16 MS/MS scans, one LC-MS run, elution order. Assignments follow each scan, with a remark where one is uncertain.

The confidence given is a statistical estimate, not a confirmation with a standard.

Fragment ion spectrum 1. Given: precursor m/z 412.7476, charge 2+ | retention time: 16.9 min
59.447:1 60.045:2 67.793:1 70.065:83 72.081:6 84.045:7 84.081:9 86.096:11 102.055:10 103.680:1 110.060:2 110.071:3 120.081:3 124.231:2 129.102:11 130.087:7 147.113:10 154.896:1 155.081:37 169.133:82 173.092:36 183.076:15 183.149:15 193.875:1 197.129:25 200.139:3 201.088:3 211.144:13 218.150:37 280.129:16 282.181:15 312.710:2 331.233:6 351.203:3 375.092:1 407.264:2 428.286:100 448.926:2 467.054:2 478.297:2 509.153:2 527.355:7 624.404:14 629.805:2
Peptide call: EAPVPIAK
How sure: 99%
PTMs: none
Measured neutral mass: 823.481 Da
Peak labels: 147.11: y1+, 218.15: y2+, 331.23: y3+, 428.29: y4+, 527.36: y5+, 624.40: y6+, 312.71: y6++, 201.09: b2+, 129.10: y1-H2O+, 130.09: y1-NH3+, 200.14: y2-H2O+, 183.08: b2-H2O+, 280.13: b3-H2O+, 102.06: a1+, 173.09: a2+, 169.13: internal PV-CO, 183.15: internal PI-CO, 197.13: internal PV, 211.14: internal PI, 282.18: internal PIA, 407.26: internal PVPI, 70.07: P immonium, 72.08: V immonium, 84.05: E-H2O immonium, 84.08: K-NH3 immonium, 86.10: L/I immonium

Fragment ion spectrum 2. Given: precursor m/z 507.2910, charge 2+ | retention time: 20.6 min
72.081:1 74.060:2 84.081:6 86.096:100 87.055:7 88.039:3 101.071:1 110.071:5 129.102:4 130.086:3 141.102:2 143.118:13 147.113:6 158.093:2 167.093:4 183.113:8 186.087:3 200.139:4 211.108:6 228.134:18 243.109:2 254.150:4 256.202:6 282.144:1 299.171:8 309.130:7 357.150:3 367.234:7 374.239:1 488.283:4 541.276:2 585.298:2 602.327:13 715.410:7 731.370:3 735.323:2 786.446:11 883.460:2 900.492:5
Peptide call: INALNNQVK
How sure: 99%
PTMs: none
Measured neutral mass: 1012.567 Da
Peak labels: 147.11: y1+, 374.24: y3+, 488.28: y4+, 602.33: y5+, 715.41: y6+, 786.45: y7+, 900.49: y8+, 228.13: b2+, 299.17: b3+, 129.10: y1-H2O+, 130.09: y1-NH3+, 585.30: y5-NH3+, 883.46: y8-NH3+, 211.11: b2-NH3+, 282.14: b3-NH3+, 200.14: a2+, 158.09: internal NA-CO, 186.09: internal NA, 243.11: internal NQ, 357.15: internal NNQ, 72.08: V immonium, 84.08: K-NH3 immonium, 86.10: L/I immonium, 87.06: N immonium, 101.07: Q immonium

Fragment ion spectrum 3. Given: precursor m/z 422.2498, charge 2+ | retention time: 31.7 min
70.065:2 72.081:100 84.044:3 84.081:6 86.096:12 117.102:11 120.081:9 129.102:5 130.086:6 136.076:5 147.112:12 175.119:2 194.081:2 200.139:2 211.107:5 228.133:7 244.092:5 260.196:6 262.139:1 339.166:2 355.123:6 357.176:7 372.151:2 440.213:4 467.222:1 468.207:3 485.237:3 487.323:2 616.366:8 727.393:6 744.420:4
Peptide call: VQENLIK
How sure: 99%
PTMs: none
Measured neutral mass: 842.485 Da
Peak labels: 147.11: y1+, 260.20: y2+, 487.32: y4+, 616.37: y5+, 744.42: y6+, 228.13: b2+, 357.18: b3+, 129.10: y1-H2O+, 130.09: y1-NH3+, 727.39: y6-NH3+, 211.11: b2-NH3+, 339.17: b3-H2O+, 200.14: a2+, 244.09: internal EN, 372.15: internal QEN, 485.24: internal QENL, 72.08: V immonium, 84.04: E-H2O immonium, 84.08: K-NH3 immonium, 86.10: L/I immonium

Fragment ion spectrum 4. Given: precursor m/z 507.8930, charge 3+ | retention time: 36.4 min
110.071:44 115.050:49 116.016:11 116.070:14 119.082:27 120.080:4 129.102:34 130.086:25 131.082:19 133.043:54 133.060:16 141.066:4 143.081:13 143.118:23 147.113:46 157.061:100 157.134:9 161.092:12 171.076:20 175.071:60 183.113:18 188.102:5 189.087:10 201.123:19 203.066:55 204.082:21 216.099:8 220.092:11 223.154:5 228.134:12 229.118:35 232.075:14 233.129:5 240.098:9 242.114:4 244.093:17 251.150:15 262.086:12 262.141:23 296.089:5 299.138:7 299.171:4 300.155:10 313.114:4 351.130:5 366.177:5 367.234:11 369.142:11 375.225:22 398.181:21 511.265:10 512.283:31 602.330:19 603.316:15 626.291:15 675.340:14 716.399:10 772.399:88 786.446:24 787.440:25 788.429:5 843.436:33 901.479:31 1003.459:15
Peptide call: SDQSTC(+57.02)APYHIDK
How sure: 99%
PTMs: carbamidomethylation on C6
Measured neutral mass: 1520.657 Da
Peak labels: 147.11: y1+, 262.14: y2+, 375.23: y3+, 512.28: y4+, 675.34: y5+, 772.40: y6+, 843.44: y7+, 1003.46: y8+, 203.07: b2+, 129.10: y1-H2O+, 130.09: y1-NH3+, 313.11: b3-H2O+, 175.07: a2+, 366.18: internal HID, 398.18: internal PYH, 511.27: internal PYHI, 626.29: internal PYHID, 110.07: H immonium, 133.04: C(cam) immonium

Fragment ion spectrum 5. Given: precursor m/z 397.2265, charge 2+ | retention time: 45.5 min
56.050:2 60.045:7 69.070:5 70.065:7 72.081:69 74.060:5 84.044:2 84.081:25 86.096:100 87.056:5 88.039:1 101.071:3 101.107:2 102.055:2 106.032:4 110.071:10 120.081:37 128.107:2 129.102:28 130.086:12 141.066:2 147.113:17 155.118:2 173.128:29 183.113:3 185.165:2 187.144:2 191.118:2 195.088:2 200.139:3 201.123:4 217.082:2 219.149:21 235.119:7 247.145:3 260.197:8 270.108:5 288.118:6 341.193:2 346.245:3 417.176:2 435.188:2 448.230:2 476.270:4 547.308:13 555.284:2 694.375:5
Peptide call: VFASEIK
How sure: 95%
PTMs: none
Measured neutral mass: 792.438 Da
Peak labels: 147.11: y1+, 260.20: y2+, 476.27: y4+, 547.31: y5+, 694.38: y6+, 247.15: b2+, 129.10: y1-H2O+, 130.09: y1-NH3+, 219.15: a2+, 217.08: internal SE, 270.11: internal ASE-H2O, 288.12: internal ASE, 435.19: internal FASE, 60.05: S immonium, 72.08: V immonium, 84.04: E-H2O immonium, 84.08: K-NH3 immonium, 86.10: L/I immonium, 101.11: K immonium, 102.06: E immonium, 120.08: F immonium

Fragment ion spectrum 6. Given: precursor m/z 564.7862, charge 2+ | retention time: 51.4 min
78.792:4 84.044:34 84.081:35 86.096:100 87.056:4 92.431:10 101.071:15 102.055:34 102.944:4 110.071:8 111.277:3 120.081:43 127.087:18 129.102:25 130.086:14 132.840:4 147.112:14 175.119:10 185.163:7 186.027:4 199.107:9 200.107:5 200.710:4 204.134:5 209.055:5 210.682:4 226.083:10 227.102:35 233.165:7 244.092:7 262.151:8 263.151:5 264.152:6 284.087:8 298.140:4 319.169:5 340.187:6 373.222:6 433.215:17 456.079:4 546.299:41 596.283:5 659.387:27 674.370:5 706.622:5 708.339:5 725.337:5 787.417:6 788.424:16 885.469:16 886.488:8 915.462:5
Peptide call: ENPEILNGSR
How sure: 99%
PTMs: none
Measured neutral mass: 1127.558 Da
Peak labels: 175.12: y1+, 262.15: y2+, 319.17: y3+, 433.22: y4+, 546.30: y5+, 659.39: y6+, 788.42: y7+, 885.47: y8+, 244.09: b2+, 226.08: b2-H2O+, 102.06: a1+, 199.11: internal PE-CO, 227.10: internal PE, 340.19: internal PEI, 84.04: E-H2O immonium, 86.10: L/I immonium, 87.06: N immonium

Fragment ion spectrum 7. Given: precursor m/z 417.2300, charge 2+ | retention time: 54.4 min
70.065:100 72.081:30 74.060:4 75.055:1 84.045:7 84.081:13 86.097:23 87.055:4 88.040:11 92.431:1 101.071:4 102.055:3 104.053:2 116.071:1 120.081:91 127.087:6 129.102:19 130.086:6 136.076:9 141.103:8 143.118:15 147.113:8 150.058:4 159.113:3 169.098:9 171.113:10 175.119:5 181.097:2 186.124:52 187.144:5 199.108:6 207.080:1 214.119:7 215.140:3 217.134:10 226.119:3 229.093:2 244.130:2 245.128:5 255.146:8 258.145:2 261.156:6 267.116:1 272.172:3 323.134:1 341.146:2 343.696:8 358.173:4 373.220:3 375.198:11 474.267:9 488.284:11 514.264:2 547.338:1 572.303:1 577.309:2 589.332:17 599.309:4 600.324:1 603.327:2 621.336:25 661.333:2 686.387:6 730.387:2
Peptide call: FPTINNK
How sure: 50%
Next best: FPTLNNK (prob. 50%)
Measured neutral mass: 832.445 Da
Peak labels, assuming the first: 147.11: y1+, 261.16: y2+, 375.20: y3+, 488.28: y4+, 589.33: y5+, 686.39: y6+, 343.70: y6++, 245.13: b2+, 129.10: y1-H2O+, 130.09: y1-NH3+, 244.13: y2-NH3+, 358.17: y3-NH3+, 572.30: y5-NH3+, 217.13: a2+, 171.11: internal PT-CO, 181.10: internal PT-H2O, 187.14: internal TI-CO, 199.11: internal PT, 215.14: internal TI, 229.09: internal NN, 70.07: P immonium, 74.06: T immonium, 84.08: K-NH3 immonium, 86.10: L/I immonium, 87.06: N immonium, 120.08: F immonium

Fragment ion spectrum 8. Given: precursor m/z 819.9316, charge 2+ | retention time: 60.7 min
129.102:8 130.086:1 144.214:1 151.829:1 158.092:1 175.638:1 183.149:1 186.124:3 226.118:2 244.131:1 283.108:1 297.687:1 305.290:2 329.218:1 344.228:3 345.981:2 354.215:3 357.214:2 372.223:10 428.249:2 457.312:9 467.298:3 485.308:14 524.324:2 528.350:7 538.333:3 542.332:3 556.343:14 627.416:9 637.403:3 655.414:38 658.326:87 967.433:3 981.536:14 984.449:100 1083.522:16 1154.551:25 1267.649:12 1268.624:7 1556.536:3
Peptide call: KGSVIAVPNDPSNQGR
How sure: 90%
PTMs: none
Measured neutral mass: 1637.849 Da
Peak labels: 658.33: y6+, 984.45: y9+, 1083.52: y10+, 1154.55: y11+, 1267.65: y12+, 186.12: b2+, 372.22: b4+, 485.31: b5+, 556.34: b6+, 655.41: b7+, 981.54: b10+, 158.09: y1-NH3+, 354.22: b4-H2O+, 467.30: b5-H2O+, 538.33: b6-H2O+, 637.40: b7-H2O+, 344.23: a4+, 457.31: a5+, 528.35: a6+, 627.42: a7+, 226.12: internal GSV-H2O, 244.13: internal GSV, 357.21: internal GSVI

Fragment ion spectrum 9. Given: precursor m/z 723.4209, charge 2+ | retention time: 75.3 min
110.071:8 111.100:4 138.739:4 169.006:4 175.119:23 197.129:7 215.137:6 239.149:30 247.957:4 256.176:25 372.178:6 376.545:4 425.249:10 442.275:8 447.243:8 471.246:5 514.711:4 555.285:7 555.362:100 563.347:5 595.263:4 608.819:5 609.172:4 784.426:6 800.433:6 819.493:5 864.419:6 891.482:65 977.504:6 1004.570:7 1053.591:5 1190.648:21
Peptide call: VRHAVVNDLPLGR
How sure: 99%
PTMs: none
Measured neutral mass: 1444.827 Da
Peak labels: 175.12: y1+, 442.28: y4+, 555.36: y5+, 784.43: y7+, 1053.59: y10+, 1190.65: y11+, 256.18: b2+, 563.35: b5+, 891.48: b8+, 1004.57: b9+, 425.25: y4-NH3+, 239.15: b2-NH3+, 447.24: b4-NH3+, 110.07: H immonium

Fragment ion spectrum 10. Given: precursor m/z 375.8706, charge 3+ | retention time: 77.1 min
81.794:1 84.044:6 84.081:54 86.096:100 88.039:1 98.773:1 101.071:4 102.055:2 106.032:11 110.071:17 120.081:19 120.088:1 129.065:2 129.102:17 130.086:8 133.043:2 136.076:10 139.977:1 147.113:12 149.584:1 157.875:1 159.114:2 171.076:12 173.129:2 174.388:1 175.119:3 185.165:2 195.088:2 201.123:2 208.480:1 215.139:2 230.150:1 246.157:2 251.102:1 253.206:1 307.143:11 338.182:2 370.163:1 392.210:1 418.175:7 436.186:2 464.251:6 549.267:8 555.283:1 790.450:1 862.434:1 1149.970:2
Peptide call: KTSFILEC(+57.02)K
How sure: 99%
PTMs: carbamidomethylation on C8
Measured neutral mass: 1124.590 Da
Peak labels: 147.11: y1+, 307.14: y2+, 436.19: y3+, 549.27: y4+, 230.15: b2+, 464.25: b4+, 129.10: y1-H2O+, 130.09: y1-NH3+, 418.18: y3-H2O+, 84.04: E-H2O immonium, 84.08: K-NH3 immonium, 86.10: L/I immonium, 102.06: E immonium, 120.08: F immonium, 133.04: C(cam) immonium

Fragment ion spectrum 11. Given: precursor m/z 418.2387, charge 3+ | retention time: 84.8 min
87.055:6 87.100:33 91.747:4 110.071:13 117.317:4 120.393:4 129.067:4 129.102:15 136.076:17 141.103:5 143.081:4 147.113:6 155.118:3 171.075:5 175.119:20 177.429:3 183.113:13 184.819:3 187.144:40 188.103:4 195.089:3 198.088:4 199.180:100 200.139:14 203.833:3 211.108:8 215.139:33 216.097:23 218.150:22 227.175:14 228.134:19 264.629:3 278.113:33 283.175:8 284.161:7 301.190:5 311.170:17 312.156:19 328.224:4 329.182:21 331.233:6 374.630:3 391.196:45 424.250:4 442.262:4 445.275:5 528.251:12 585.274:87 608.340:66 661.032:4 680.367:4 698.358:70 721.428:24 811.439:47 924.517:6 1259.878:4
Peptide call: INTLLIGHSER
How sure: 99%
PTMs: none
Measured neutral mass: 1251.694 Da
Peak labels: 175.12: y1+, 391.20: y3+, 528.25: y4+, 264.63: y4++, 585.27: y5+, 698.36: y6+, 811.44: y7+, 924.52: y8+, 228.13: b2+, 329.18: b3+, 442.26: b4+, 211.11: b2-NH3+, 311.17: b3-H2O+, 312.16: b3-NH3+, 424.25: b4-H2O+, 200.14: a2+, 301.19: a3+, 187.14: internal TL-CO, 188.10: internal NT-CO, 195.09: internal GH, 198.09: internal NT-H2O, 199.18: internal LL-CO, 215.14: internal TL, 216.10: internal NT, 227.18: internal LL, 328.22: internal TLL, 87.06: N immonium, 110.07: H immonium

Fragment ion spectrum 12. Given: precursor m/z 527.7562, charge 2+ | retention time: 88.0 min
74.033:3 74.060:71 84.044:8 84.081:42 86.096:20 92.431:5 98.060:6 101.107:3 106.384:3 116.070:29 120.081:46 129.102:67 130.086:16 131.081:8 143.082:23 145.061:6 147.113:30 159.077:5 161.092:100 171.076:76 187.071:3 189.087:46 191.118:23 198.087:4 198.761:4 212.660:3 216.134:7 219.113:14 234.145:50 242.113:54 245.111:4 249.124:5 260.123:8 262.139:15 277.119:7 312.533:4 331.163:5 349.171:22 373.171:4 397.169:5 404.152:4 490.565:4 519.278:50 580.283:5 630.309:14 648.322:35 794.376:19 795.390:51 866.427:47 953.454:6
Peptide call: TSAFEGLDSK
How sure: 99%
PTMs: none
Measured neutral mass: 1053.498 Da
Peak labels: 147.11: y1+, 234.15: y2+, 349.17: y3+, 519.28: y5+, 648.32: y6+, 795.39: y7+, 866.43: y8+, 953.45: y9+, 189.09: b2+, 260.12: b3+, 129.10: y1-H2O+, 130.09: y1-NH3+, 216.13: y2-H2O+, 331.16: y3-H2O+, 630.31: y6-H2O+, 171.08: b2-H2O+, 242.11: b3-H2O+, 74.06: a1+, 161.09: a2+, 131.08: internal SA-CO, 159.08: internal SA, 187.07: internal EG, 191.12: internal AF-CO, 219.11: internal AF, 249.12: internal FE-CO, 277.12: internal FE, 373.17: internal GLDS, 84.04: E-H2O immonium, 84.08: K-NH3 immonium, 86.10: L/I immonium, 101.11: K immonium, 120.08: F immonium

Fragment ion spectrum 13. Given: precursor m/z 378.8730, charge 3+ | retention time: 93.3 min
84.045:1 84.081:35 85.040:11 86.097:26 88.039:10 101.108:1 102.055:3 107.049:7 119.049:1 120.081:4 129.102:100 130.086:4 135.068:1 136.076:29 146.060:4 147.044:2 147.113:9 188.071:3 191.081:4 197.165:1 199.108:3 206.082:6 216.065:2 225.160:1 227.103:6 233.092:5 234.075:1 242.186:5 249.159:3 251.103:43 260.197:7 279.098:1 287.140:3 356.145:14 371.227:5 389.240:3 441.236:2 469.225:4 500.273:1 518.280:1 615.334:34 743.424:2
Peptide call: DYLKPEELK
How sure: 99%
PTMs: none
Measured neutral mass: 1133.597 Da
Peak labels: 147.11: y1+, 260.20: y2+, 389.24: y3+, 518.28: y4+, 615.33: y5+, 743.42: y6+, 279.10: b2+, 129.10: y1-H2O+, 130.09: y1-NH3+, 242.19: y2-H2O+, 371.23: y3-H2O+, 500.27: y4-H2O+, 88.04: a1+, 251.10: a2+, 199.11: internal PE-CO, 227.10: internal PE, 356.15: internal PEE, 84.05: E-H2O immonium, 84.08: K-NH3 immonium, 86.10: L/I immonium, 101.11: K immonium, 102.06: E immonium, 136.08: Y immonium

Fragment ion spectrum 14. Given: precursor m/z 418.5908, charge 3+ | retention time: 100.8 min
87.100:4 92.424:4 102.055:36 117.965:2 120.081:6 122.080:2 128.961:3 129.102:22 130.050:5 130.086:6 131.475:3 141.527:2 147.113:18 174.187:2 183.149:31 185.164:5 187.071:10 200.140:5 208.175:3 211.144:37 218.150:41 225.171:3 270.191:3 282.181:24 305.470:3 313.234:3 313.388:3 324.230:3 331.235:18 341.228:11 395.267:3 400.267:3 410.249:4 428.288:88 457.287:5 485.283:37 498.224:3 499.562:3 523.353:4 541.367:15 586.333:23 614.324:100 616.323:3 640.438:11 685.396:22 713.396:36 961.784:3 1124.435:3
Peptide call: RLASGEVLPLAK
How sure: 99%
PTMs: none
Measured neutral mass: 1252.751 Da
Peak labels: 147.11: y1+, 218.15: y2+, 331.24: y3+, 428.29: y4+, 541.37: y5+, 640.44: y6+, 270.19: b2+, 341.23: b3+, 485.28: b5+, 614.32: b6+, 713.40: b7+, 129.10: y1-H2O+, 130.09: y1-NH3+, 200.14: y2-H2O+, 410.25: b4-H2O+, 313.23: a3+, 457.29: a5+, 586.33: a6+, 685.40: a7+, 183.15: internal LP-CO, 187.07: internal GE, 211.14: internal LP, 282.18: internal PLA, 324.23: internal LPL, 395.27: internal LPLA, 102.06: E immonium

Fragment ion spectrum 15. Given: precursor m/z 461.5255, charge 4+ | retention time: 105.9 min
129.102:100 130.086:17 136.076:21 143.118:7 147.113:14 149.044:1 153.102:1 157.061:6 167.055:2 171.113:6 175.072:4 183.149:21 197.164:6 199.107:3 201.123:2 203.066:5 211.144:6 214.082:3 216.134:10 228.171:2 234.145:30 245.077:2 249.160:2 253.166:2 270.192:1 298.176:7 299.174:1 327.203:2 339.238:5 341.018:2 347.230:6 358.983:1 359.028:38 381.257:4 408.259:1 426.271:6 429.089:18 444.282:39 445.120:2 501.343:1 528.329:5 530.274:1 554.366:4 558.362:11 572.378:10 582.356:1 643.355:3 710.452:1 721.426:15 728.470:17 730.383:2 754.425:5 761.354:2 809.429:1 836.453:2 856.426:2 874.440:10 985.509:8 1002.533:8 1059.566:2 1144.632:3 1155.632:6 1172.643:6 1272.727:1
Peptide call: KIRFPESSGIGVKPISK
How sure: 99%
PTMs: none
Measured neutral mass: 1842.073 Da
Peak labels: 147.11: y1+, 234.15: y2+, 347.23: y3+, 444.28: y4+, 572.38: y5+, 728.47: y7+, 1002.53: b9+, 1172.64: b11+, 129.10: y1-H2O+, 130.09: y1-NH3+, 216.13: y2-H2O+, 426.27: y4-H2O+, 554.37: y5-H2O+, 710.45: y7-H2O+, 381.26: b3-NH3+, 528.33: b4-NH3+, 754.43: b6-NH3+, 985.51: b9-NH3+, 298.18: internal PIS, 327.20: internal GIGV, 339.24: internal KPI, 530.27: internal RFPE

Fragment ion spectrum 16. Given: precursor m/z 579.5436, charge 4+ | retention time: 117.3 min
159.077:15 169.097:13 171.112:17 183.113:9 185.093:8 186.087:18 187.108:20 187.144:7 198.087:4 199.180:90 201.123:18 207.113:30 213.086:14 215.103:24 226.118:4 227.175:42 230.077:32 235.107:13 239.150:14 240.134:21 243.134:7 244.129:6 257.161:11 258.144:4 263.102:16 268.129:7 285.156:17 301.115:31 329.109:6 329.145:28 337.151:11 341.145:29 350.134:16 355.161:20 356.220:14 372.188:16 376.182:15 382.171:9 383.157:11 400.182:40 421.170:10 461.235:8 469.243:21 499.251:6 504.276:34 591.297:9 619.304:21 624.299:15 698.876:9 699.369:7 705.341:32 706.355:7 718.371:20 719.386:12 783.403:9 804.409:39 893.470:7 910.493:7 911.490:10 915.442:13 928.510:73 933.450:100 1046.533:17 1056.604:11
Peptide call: VDNAVASFDPDQKPIVDKNDK
How sure: 99%
PTMs: none
Measured neutral mass: 2314.145 Da
Peak labels: 376.18: y3+, 504.28: y4+, 619.30: y5+, 718.37: y6+, 928.51: y8+, 1056.60: y9+, 698.88: y12++, 215.10: b2+, 329.15: b3+, 400.18: b4+, 499.25: b5+, 244.13: y2-H2O+, 910.49: y8-H2O+, 911.49: y8-NH3+, 382.17: b4-H2O+, 383.16: b4-NH3+, 187.11: a2+, 372.19: a4+, 240.13: internal VAS-H2O, 258.14: internal VAS, 285.16: internal NAV, 301.12: internal DNA, 341.15: internal PDQ, 350.13: internal SFD, 421.17: internal ASFD, 469.24: internal PDQK

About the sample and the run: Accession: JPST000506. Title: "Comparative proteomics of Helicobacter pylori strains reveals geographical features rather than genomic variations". The proteins underwent trypsin digestion.